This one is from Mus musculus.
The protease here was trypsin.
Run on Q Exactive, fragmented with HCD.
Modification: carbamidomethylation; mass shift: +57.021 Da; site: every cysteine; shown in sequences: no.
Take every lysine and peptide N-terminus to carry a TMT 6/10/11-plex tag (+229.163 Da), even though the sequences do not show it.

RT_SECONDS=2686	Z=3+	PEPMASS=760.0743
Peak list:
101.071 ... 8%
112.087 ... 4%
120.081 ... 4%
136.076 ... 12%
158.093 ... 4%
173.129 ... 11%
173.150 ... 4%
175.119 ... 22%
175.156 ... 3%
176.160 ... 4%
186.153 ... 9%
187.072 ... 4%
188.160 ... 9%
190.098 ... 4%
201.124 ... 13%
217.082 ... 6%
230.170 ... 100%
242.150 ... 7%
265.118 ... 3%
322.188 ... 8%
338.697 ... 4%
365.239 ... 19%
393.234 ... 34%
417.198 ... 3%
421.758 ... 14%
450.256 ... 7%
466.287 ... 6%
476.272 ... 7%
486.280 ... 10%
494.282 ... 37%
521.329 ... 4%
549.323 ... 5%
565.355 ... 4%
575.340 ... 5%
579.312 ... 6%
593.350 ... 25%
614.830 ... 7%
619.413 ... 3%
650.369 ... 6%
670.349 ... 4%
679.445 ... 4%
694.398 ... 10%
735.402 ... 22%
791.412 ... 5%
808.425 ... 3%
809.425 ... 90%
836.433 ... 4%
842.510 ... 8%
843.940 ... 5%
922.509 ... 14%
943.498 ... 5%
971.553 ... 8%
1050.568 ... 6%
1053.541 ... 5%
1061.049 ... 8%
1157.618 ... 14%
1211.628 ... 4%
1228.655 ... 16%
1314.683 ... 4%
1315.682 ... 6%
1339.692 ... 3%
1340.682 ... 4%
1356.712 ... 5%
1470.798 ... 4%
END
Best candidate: YTVTDLQAGEEYKFR
P(correct): 0.99
Chemical formula: C98[13C]8H162N22[15N]2O31; Precursor mass error: -1.6 ppm; Share of listed intensity explained: 86%; Bonds covered: 13 of 14; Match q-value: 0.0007; From protein: Titin (Ttn, A2ASS6); Protein positions: 30102-30116; Organism: Mus musculus; Observed mass: 2277.201 Da
Peak identities: immonium Q (101.071), immonium R-NH3 (112.087), immonium F (120.081), immonium Y (136.076), y1-NH3 (158.093), internal-TV-CO (173.129), y1 (175.119), internal-GE (187.072), internal-TV (201.124), internal-TD (217.082), whole tag (230.170), internal-LQ (242.150), y2 (322.188), a1 (365.239), b1 (393.234), internal-TVTD (417.198), y4(2+) (421.758), a2 (466.287), b2-H2O (476.272), y5(2+) (486.280), b2 (494.282), internal-YK (521.329), a3 (565.355), b3-H2O (575.340), y7(2+) (579.312), b3 (593.350), y8(2+) (614.830), internal-EYK (650.369), y9-NH3(2+) (670.349), y3 (679.445), b4 (694.398), y10(2+) (735.402), b5-H2O (791.412), b5 (809.425), y4 (842.510), b6 (922.509), y14(2+) (943.498), y5 (971.553), b7 (1050.568), y7 (1157.618), y8-NH3 (1211.628), y8 (1228.655), y9-NH3 (1339.692), y9 (1356.712)